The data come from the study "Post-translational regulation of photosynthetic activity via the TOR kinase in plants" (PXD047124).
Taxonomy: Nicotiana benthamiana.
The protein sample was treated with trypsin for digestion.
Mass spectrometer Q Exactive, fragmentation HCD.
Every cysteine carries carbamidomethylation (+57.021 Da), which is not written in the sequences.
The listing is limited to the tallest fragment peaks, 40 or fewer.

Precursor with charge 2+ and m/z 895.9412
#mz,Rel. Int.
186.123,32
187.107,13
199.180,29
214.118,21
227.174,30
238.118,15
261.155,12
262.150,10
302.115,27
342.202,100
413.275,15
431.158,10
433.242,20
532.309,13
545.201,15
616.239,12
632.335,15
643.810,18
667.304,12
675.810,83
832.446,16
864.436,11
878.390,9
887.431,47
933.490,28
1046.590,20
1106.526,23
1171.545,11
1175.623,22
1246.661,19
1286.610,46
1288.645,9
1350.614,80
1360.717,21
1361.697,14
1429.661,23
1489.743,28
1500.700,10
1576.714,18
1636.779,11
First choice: LIDVPM[Oxidation]SNCINSGINK
P(correct): 90%
Chemical formula: C74H127N21O26S2; Calculated mass: 1789.8703 Da; Error: -1.3 ppm; Intensity explained: 52%; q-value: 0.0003; Measured neutral mass: 1789.868 Da; Order taken from the database: P5-M6, S7-I10, N11-I14, N15-K16
Assignments: 199.180 (a2); 227.174 (b2); 261.155 (y2); 342.202 (b3); 632.335 (y6); 643.810 (y12-CH4SO^2); 667.304 (y12-NH3^2); 675.810 (y12^2); 887.431 (prec-NH3^2); 1106.526 (y10); 1286.610 (y12-CH4SO); 1350.614 (y12); 1500.700 (y14-CH4SO)